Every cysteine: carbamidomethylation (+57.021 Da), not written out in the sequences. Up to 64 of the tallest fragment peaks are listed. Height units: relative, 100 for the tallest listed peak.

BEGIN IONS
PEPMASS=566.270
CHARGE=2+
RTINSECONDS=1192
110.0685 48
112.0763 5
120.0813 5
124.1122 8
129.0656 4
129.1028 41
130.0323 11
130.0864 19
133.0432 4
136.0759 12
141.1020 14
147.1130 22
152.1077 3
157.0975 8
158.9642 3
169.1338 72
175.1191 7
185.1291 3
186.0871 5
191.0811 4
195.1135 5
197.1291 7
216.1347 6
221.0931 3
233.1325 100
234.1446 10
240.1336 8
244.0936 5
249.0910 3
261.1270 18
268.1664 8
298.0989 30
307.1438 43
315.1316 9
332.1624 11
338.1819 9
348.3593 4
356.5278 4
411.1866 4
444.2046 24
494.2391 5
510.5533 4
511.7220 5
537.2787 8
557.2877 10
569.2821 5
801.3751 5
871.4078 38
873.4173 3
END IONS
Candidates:
1) M[Oxidation]IANELHCK [99%]
Modifications: oxidation on M1; Formula: C46H78N14O15S2; Explained intensity: 58%; Bonds covered: 6 of 8; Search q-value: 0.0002; Source protein: ABC transporter substrate-binding protein PnrA-like domain-containing protein (HMPREF9195_01189, A0AA87NRV4); Residues: 56-64; Residues whose order the peaks leave open: M1-I2, N4-E5
Fragment matches: y1 (147.1130) | y2 (307.1438) | y3 (444.2046) | y4 (557.2877) | y7 (871.4078) | b2 (261.1270) | b3 (332.1624) | y1-H2O (129.1028) | y1-NH3 (130.0864) | b2-CH4SO (197.1291) | b3-CH4SO (268.1664) | a2 (233.1325) | internal-IA (185.1291) | internal-AN (186.0871) | internal-NE (244.0936) | internal-HC (298.0989) | internal-ANE (315.1316) | internal-NELH (494.2391) | Imm-C(cam) (133.0432)

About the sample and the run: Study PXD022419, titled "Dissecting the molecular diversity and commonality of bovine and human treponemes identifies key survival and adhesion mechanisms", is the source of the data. Recorded for this sample: material: cell pellet. The protease used was trypsin. Recorded on Q Exactive.